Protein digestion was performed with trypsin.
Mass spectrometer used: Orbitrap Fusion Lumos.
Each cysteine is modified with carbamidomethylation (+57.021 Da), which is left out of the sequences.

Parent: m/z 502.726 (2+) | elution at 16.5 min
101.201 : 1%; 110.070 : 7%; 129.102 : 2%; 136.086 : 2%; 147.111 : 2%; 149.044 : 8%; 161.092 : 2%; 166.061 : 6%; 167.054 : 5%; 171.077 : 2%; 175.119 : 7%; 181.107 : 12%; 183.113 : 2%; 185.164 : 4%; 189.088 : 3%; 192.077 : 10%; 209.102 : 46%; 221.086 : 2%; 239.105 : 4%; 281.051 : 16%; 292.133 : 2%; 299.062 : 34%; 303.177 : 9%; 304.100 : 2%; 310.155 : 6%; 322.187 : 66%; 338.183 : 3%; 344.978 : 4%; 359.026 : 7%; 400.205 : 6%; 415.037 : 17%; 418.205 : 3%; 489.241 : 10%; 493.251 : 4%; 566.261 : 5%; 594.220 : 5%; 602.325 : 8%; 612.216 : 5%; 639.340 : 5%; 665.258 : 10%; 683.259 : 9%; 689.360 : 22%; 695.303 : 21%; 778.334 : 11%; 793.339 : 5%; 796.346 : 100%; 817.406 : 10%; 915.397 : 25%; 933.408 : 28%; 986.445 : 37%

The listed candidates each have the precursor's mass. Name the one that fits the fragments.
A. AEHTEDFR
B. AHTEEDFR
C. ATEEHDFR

Answer: B
Count the b and y ions that match: 5 for A, 9 for B and 4 for C.

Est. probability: 99%
Assignments:
y6: 796.346
y2: 322.187
b2: 209.102
y7: 933.408
y7-H2O: 915.397
y5: 695.303
a2: 181.107
y6-H2O: 778.334
b6-H2O: 665.258
b6: 683.259
y1: 175.119
imm H: 110.070
b3: 310.155
y4: 566.261
Another precursor seems to contribute: STQSLADQR/2 at m/z 503.25, with b2 189.088, y2 303.177, y3 418.205, y4 489.241, y5 602.325, y6 689.360